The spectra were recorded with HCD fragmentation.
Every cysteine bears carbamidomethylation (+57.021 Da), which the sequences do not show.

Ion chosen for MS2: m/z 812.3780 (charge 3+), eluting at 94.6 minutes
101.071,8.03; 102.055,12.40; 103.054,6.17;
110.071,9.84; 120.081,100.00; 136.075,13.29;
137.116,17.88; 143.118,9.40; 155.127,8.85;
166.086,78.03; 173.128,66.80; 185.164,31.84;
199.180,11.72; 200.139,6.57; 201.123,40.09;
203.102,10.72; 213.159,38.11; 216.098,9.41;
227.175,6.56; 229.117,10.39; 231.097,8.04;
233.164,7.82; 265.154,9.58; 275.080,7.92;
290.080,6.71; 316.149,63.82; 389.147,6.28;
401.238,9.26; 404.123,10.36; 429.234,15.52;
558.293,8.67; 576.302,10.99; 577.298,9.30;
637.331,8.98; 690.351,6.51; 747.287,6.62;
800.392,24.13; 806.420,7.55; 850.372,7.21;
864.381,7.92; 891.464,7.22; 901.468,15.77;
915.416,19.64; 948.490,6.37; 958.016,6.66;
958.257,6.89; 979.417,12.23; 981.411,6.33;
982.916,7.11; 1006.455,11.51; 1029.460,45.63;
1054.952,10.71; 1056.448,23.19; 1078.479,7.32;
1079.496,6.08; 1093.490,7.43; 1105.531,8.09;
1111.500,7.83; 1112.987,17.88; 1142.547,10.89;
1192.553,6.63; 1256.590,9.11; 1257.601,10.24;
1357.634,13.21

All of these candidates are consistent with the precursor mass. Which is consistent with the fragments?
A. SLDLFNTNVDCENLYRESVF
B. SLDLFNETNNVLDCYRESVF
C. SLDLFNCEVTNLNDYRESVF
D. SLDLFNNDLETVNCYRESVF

It's C: SLDLFNCEVTNLNDYRESVF. b and y ions with a match: 9 for A, 9 for B, 17 for C and 9 for D.

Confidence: 99%
Annotated peaks:
102.055 imm. E
120.081 imm. F
136.075 imm. Y
166.086 y1+
173.128 a2+
201.123 b2+
216.098 int TN
229.117 int LD
265.154 y2+
275.080 int NC
290.080 int CE
316.149 b3+
389.147 int CEV
401.238 a4+
404.123 int NCE
429.234 b4+
558.293 b5-H2O+
576.302 b5+
637.331 y5+
690.351 b6+
800.392 y6+
850.372 b7+
864.381 y14-H2O++
915.416 y7+
979.417 b8+
1029.460 y8+
1078.479 b9+
1142.547 y9+
1256.590 y10+
1257.601 y10+ 13C
1357.634 y11+